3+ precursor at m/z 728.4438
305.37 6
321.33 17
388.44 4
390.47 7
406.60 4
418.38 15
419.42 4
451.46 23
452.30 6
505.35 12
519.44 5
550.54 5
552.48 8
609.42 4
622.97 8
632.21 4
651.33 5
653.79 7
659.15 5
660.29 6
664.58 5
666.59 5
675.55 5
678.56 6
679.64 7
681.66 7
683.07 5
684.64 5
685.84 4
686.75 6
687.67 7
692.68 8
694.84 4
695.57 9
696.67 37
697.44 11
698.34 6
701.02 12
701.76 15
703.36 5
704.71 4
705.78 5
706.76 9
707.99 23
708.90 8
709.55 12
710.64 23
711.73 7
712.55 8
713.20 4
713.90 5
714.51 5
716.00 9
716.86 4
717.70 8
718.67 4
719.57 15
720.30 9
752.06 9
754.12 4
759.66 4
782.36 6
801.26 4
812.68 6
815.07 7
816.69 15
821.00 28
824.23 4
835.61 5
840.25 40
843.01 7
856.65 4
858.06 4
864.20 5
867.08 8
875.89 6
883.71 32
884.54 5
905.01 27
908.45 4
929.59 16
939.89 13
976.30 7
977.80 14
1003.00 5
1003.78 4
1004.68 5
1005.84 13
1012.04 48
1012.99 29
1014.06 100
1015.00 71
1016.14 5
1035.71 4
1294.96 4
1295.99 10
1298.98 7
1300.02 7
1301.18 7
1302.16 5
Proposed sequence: [TMTpro]-ISPPIK[TMTpro]EEETK[TMTpro]
Probability: 99%
Mods: a TMTpro tag on the N-terminus, a TMTpro tag on K6 and a TMTpro tag on K11; Elemental formula: C80[13C]21H170N16[15N]6O29; Matched intensity: 18%; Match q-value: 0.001; Species: Homo sapiens; Measured neutral mass: 2182.310 Da; Residues whose order the peaks leave open: P3-I5
Peak assignments:
390.47 → a1
418.38 → b1
419.42 → b1 isotope
451.46 → y1
452.30 → y1 isotope
505.35 → b2
552.48 → y2
622.97 → b6 2+
687.67 → b7 2+
752.06 → b8 2+
812.68 → b5
816.69 → b9 2+
840.25 → y9 2+
867.08 → b10 2+
883.71 → y10 2+

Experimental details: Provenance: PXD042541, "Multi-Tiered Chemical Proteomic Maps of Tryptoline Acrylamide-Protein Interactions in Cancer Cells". Material from Homo sapiens was analysed. Conditions of this sample: strain: Ramos; material: cells. Protease: trypsin. Precursor fragmentation: CID. Low-resolution MS/MS; allow 0.5 m/z on fragment masses.